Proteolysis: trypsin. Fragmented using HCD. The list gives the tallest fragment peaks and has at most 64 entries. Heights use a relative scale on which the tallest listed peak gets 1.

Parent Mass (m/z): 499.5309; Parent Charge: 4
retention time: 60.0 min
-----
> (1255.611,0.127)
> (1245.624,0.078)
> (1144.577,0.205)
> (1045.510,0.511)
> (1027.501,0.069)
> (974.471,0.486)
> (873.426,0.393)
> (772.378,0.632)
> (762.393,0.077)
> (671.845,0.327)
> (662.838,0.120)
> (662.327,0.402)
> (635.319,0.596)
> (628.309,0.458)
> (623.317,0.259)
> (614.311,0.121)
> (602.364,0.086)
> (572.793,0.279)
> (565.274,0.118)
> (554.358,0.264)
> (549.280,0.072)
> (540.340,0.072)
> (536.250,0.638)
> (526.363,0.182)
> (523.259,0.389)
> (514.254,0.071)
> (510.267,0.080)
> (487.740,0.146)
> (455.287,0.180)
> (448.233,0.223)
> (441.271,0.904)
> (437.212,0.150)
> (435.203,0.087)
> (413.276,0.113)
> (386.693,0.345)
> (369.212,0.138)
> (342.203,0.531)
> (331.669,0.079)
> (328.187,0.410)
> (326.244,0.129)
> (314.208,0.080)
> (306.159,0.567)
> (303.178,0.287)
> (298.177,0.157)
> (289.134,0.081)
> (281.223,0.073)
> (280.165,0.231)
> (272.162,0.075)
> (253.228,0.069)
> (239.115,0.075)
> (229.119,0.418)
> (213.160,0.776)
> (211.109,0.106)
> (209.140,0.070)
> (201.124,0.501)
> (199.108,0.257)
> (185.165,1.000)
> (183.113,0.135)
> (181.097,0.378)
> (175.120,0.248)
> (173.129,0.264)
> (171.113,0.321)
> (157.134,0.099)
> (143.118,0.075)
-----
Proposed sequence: LVLDIVPTVATTHVTEMR, 99%
Elemental formula: C88H151N23O27S
Theoretical neutral mass: 1994.0870 Da
Bond coverage: 16 of 17
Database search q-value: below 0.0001
Precursor neutral mass: 1994.094 Da
Order not fixed by the main ion series: L1-V2
Fragment ions: y1 +R = 175.120, y2 +M = 306.159, y3 +E = 435.203, y4 +T = 536.250, y5 +V = 635.319, y6 +H = 772.378, y6^2 = 386.693, y7 +T = 873.426, y7^2 = 437.212, y8 +T = 974.471, y8^2 = 487.740, y9 +A = 1045.510, y9^2 = 523.259, y10 +V = 1144.577, y10^2 = 572.793, y11 +T = 1245.624, y11^2 = 623.317, y12^2 +P = 671.845, y12^3 = 448.233, b2 +LV = 213.160, b3 +L = 326.244, b4 +D = 441.271, b5 +I = 554.358, y2-NH3 = 289.134, y9-H2O = 1027.501, y9-H2O^2 = 514.254, y11-H2O^2 = 614.311, y12-H2O^2 = 662.838, a2 = 185.165, a4 = 413.276, a5 = 526.363, int. VA-CO = 143.118, int. VA = 171.113, int. TV-CO = 173.129, int. PT-H2O = 181.097, int. TV-H2O = 183.113, int. PT = 199.108, int. TV = 201.124, int. LD = 229.119, int. TH = 239.115, int. TVA = 272.162, int. VPT-H2O = 280.165, int. VPT = 298.177, int. VLD = 328.187, int. LDI = 342.203, int. PTVA = 369.212